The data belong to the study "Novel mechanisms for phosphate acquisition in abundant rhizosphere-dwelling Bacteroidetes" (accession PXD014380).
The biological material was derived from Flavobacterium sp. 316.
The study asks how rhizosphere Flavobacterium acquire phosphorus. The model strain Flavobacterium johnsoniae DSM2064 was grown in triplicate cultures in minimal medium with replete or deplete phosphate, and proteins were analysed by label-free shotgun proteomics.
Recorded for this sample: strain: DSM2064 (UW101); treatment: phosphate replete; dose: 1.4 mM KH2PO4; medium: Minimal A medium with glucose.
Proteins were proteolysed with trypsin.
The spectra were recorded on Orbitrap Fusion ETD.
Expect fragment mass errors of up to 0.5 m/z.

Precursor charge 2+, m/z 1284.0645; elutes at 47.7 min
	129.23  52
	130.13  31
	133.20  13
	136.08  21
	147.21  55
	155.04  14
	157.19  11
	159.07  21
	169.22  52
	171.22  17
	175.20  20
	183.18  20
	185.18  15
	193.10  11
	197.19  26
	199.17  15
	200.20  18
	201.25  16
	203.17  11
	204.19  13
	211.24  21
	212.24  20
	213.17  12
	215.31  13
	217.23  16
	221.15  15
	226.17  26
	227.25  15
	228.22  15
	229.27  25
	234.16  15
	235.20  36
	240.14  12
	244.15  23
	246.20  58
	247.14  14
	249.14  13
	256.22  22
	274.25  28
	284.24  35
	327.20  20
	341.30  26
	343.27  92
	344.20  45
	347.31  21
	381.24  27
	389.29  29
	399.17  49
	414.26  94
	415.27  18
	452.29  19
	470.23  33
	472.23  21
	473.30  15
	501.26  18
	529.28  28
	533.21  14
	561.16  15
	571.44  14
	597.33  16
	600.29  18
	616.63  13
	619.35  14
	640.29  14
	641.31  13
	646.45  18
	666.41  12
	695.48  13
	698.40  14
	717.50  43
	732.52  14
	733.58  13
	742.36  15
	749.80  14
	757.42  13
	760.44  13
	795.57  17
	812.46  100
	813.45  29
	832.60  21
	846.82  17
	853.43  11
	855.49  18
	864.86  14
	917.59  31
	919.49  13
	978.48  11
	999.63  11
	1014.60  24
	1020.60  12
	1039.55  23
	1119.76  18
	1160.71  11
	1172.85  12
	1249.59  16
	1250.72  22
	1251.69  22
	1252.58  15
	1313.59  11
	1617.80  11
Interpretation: C[Carbamidomethyl]LDTYADFEHM[Oxidation]EGGIPWDAPVK 99%
Modifications: carbamidomethylation on C1 and oxidation on M11; Molecular formula: C114H163N27O37S2; Neutral mass: 2566.114 Da
Labelled peaks:
m/z 129.23: y1-H2O
m/z 136.08: Y immonium
m/z 147.21: y1
m/z 159.07: W immonium
m/z 228.22: y2-H2O
m/z 246.20: y2 or a2
m/z 256.22: b2-H2O
m/z 274.25: b2
m/z 343.27: y3
m/z 389.29: b3
m/z 414.26: y4
m/z 415.27: y4 M+1
m/z 472.23: b4-H2O
m/z 529.28: y5
m/z 698.40: y6-NH3
m/z 812.46: y7
m/z 813.45: y7 M+1
m/z 1039.55: y10